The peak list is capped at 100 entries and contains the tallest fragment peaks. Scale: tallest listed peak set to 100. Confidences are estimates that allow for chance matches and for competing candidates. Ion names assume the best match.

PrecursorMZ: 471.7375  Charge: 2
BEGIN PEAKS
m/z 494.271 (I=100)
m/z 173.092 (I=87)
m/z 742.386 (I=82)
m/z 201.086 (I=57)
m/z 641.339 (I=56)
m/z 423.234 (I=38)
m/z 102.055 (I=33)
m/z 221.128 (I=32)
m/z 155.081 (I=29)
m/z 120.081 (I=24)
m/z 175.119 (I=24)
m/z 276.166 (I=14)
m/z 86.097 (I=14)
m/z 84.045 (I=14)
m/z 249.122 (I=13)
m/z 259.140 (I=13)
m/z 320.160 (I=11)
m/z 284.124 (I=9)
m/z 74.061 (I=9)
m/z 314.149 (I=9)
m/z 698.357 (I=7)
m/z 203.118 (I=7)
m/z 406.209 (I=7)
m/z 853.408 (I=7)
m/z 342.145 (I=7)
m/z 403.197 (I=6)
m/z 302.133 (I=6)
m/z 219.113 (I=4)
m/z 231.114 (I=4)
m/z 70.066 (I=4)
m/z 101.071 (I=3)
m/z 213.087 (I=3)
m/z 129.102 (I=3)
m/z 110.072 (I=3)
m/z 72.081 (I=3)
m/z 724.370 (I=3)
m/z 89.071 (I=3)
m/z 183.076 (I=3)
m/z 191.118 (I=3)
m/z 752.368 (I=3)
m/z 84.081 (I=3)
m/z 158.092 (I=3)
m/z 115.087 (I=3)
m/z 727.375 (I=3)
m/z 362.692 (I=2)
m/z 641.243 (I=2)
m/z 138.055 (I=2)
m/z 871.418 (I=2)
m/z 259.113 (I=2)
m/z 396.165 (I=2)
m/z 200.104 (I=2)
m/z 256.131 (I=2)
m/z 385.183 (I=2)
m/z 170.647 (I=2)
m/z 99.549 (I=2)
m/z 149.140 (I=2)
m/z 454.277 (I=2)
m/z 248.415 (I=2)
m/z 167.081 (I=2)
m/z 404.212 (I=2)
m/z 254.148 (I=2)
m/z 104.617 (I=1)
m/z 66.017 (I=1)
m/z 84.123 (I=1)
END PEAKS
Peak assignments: y1 +R 175.119, y2 +T 276.166, y3 +F 423.234, y4 +A 494.271, y5 +F 641.339, y6 +T 742.386, b2 +AQ[Deamidated] 201.086, b3 +T 302.133, y1-17 158.092, y2-17 259.140, y3-17 406.209, y6-18 724.370, y6-18(2+) 362.692, b2-18 183.076, b3-18 284.124, a2 173.092, int(FA-28) 191.118, int(FA) 219.113, int(TF-28) 221.128, int(TF-18) 231.114, int(TF) 249.122, int(TFA) 320.160, immonium T 74.061, immonium F 120.081
Rank 1: AQ[Deamidated]TFAFTR
Match confidence: confident
Molecular formula: C43H63N11O13
Residues whose order the peaks leave open: A1-Q2

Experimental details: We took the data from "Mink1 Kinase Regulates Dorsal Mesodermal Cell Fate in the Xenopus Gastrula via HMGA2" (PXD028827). The sample analysed here came from Xenopus tropicalis. Sample conditions: material: whole embryo lysate, soluble fraction; genotype: wild type; treatment: uninjected control; time: stage 12. Which instrument? LTQ Orbitrap Elite.